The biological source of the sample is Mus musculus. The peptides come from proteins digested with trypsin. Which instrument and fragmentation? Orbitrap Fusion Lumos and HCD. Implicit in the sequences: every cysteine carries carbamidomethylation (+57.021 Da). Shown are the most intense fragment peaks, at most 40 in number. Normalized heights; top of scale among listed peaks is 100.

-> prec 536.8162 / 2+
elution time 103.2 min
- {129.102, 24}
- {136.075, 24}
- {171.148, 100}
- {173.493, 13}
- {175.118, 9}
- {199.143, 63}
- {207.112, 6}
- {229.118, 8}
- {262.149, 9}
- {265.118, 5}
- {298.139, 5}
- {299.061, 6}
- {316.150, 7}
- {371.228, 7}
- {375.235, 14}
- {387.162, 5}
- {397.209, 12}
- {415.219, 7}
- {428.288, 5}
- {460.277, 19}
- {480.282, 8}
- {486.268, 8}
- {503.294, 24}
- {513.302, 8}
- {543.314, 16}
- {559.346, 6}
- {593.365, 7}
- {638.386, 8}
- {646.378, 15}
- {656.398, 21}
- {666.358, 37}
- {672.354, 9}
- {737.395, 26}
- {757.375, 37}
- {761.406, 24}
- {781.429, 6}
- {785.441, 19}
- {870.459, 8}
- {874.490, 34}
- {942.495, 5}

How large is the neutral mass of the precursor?
1071.618 Da, which is the difference m/z − 1.00728 multiplied by 2.

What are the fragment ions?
{"y4+": 460.277, "y5+": 559.346, "y6+": 646.378, "y7+": 761.406, "y8+": 874.490, "b2+": 199.143, "b7++": 371.228, "a2+": 171.148, "int. LDS-H2O": 298.139, "int. LDS": 316.150, "int. VLDS": 415.219, "int. SVKL": 428.288}

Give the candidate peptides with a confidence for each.
VVLDSVKLEA
Estimated confidence: firm
Lower-ranked matches: none found

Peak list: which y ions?
y4, y5, y6, y7 and y8.

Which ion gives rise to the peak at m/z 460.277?
At m/z 460.277: y4+, corresponding to the last 4 residues (KLEA), charge 1+.